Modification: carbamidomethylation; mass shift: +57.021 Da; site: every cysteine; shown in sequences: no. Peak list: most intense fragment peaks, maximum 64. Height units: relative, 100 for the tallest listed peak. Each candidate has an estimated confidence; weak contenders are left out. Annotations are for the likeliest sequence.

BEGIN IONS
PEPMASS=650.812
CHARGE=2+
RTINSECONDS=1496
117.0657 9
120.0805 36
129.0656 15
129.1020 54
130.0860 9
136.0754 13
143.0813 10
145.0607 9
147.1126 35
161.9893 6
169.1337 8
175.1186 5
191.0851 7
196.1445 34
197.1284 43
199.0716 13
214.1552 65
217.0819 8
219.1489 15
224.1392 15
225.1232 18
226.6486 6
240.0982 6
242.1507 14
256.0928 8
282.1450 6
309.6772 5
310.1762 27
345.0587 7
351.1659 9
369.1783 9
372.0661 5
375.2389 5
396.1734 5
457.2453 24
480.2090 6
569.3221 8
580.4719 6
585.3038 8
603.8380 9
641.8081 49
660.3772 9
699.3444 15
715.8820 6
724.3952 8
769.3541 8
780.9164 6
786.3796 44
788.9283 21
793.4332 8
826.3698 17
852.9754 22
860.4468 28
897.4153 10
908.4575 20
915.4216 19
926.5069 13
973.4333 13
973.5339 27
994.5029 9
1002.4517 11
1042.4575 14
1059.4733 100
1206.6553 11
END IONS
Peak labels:
m/z 147.11: y1 +K
m/z 310.18: y2 +Y
m/z 457.25: y3 +F
m/z 585.30: y4 +Q
m/z 699.34: y5 +N
m/z 786.38: y6 +S
m/z 915.42: y7 +E
m/z 1002.45: y8 +S
m/z 1059.47: y9 +G
m/z 242.15: b2 +QI
m/z 129.10: y1-H2O
m/z 130.09: y1-NH3
m/z 769.35: y6-NH3
m/z 897.42: y7-H2O
m/z 1042.46: y9-NH3
m/z 224.14: b2-H2O
m/z 225.12: b2-NH3
m/z 282.15: b3-NH3
m/z 369.18: b4-NH3
m/z 826.37: b8-H2O
m/z 973.43: b9-H2O
m/z 214.16: a2
m/z 641.81: prec-H2O^2+
m/z 117.07: internal-GS-CO
m/z 145.06: internal-GS
m/z 199.07: internal-SE-H2O
m/z 217.08: internal-SE
m/z 120.08: imm. F
m/z 136.08: imm. Y
ID: QIGSESNQFYK
Conf.: 0.99
Molecular formula: C57H85N15O20; Calculated monoisotopic mass: 1299.6095 Da; Explained intensity: 62%; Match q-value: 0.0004; Protein: Uncharacterized protein (Fjoh_3953, A5FCV8); Position in protein: 72-82; Termini: one end was not made by the enzyme

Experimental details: Biological source: Flavobacterium johnsoniae UW101. Sample conditions: strain: UW101; extract: SDS-PAGE gel bands, trypsin digest. The protease here was trypsin. The spectra were recorded on Orbitrap Fusion Lumos.